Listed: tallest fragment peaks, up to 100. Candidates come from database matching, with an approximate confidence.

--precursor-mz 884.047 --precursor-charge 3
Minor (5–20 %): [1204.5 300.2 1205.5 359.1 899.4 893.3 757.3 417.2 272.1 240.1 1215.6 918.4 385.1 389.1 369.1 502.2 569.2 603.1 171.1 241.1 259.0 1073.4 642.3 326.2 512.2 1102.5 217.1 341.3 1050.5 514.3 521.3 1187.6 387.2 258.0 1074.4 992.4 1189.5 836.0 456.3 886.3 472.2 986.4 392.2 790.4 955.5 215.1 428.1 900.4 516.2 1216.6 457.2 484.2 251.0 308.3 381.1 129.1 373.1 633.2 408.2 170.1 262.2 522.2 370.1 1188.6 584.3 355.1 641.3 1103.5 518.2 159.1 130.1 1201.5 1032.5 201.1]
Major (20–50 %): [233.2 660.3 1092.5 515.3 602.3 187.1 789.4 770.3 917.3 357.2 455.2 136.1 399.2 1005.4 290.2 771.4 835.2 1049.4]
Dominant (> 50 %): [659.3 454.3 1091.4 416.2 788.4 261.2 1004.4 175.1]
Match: LFMEQEDVGLGELSSEEGSVGS(ph)DR, probability 0.99
Mods: phosphorylation on S22; Chemical formula: C106H169N28O47PS; Calculated mass: 2649.1153 Da; Explained intensity: 52%; Species: Mus musculus; Precursor neutral mass: 2649.119 Da
Fragment ions:
ion	m/z
y1	175.1
a2	233.2
b2	261.2
y2-H2O	272.1
y2	290.2
y3-H3PO4	359.1
b3	392.2
y4-H3PO4	416.2
y4-H3PO4+i	417.2
y4	514.3
y5-H3PO4	515.3
y5-H3PO4+i	516.2
b4	521.3
y6-H3PO4	602.3
y6-H3PO4+i	603.1
y7-H3PO4	659.3
y7-H3PO4+i	660.3
y7	757.3
y8-H3PO4	788.4
y8-H3PO4+i	789.4
y8	886.3
b7	893.3
y9-H3PO4	917.3
y9-H3PO4+i	918.4
b8	992.4
y10-H3PO4	1004.4
y10-H3PO4+i	1005.4
b9-NH3	1032.5
b9	1049.4
b9+i	1050.5
y11-H3PO4	1091.4
y11-H3PO4+i	1092.5
y10	1102.5
y10+i	1103.5
y11	1189.5

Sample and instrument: The sample comes from Mus musculus. Mass spectrometer: Orbitrap Fusion Lumos. Fragment m/z values are accurate only to about 0.5.